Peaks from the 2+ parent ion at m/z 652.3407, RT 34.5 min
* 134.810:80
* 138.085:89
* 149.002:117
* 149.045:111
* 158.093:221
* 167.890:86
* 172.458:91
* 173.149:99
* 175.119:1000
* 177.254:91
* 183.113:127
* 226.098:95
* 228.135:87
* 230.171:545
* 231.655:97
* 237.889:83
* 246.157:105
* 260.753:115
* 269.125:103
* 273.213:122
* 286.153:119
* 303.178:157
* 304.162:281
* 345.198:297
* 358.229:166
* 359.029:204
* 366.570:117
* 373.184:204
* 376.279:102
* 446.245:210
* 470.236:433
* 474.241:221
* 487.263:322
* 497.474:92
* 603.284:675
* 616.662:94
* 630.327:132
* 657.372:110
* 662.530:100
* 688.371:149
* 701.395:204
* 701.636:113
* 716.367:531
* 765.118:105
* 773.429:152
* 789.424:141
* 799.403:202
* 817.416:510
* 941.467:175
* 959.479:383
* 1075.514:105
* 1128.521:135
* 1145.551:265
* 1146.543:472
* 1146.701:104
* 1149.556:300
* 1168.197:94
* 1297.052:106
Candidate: (tmt)-DEELTPSQR (prob. 99%)
PTMs: a TMT 6/10/11-plex tag on the N-terminus | Theoretical neutral mass: 1302.6618 Da | Matched intensity: 57% | Bond coverage: 7 of 8
Matched peaks: 158.093 is y1-NH3 | 175.119 is y1 | 230.171 is cleaved tag | 286.153 is y2-NH3 | 303.178 is y2 | 345.198 is b1 | 373.184 is y3-NH3 | 446.245 is a2 | 470.236 is y4-NH3 | 474.241 is b2 | 487.263 is y4 | 603.284 is b3 | 688.371 is a4 | 701.395 is y6 | 716.367 is b4 | 789.424 is a5 | 799.403 is b5-H2O | 817.416 is b5 | 941.467 is y8-H2O | 959.479 is y8

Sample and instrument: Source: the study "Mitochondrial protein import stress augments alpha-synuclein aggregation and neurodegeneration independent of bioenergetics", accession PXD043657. Species: Mus musculus. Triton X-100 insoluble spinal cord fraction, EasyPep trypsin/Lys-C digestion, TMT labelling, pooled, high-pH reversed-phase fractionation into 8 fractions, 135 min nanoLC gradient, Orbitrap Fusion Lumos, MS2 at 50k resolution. Recorded for this sample: material: spinal cord, Triton X-100 insoluble fraction; extract: 0.5% Triton X-100 insoluble fraction. Enzyme used for proteolysis: trypsin. Instrument for these spectra: Orbitrap Fusion Lumos.